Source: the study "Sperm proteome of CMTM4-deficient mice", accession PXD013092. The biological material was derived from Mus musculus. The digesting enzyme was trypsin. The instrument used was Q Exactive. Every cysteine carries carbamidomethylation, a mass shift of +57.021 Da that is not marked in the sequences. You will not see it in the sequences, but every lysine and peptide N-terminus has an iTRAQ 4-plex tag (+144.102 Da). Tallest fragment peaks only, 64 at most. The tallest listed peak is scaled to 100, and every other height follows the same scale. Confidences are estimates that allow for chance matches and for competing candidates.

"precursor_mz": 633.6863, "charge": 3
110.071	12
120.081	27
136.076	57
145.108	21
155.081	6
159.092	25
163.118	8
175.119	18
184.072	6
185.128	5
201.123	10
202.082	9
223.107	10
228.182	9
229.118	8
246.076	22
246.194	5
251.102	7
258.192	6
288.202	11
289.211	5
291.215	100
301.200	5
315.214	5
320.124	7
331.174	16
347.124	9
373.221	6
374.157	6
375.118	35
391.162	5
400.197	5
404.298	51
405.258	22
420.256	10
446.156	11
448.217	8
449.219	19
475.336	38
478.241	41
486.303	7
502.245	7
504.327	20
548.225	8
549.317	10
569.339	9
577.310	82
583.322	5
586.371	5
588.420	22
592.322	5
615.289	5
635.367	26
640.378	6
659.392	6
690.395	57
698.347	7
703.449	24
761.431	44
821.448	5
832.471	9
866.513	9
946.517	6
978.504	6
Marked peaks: 291.22 [y1], 577.31 [b4], 690.40 [b5], 136.08 [imm. Y], 404.30 [y2], 761.43 [b6], 478.24 [b3], 475.34 [y3], 120.08 [imm. F], 703.45 [y5], 588.42 [y4], 145.11 [tag ion], 331.17 [b2], 201.12 [int DL-CO], 549.32 [a4], 223.11 [int SY-CO], 866.51 [y6], 832.47 [b7], 202.08 [int NS], 229.12 [int DL], 251.10 [int SY], 946.52 [b8], 184.07 [int NS-H2O], 185.13 [int LA]
Matches:
* ADFVLAANSYDLAIK (almost certain)
PTMs: only the fixed ones
Chemical formula: C82[13C]6H139N19[15N]2O25
Theoretical neutral mass: 1898.0393 Da
Matched intensity: 62%
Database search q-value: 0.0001
Species: Mus musculus
Stretches of unproven order: A1-D2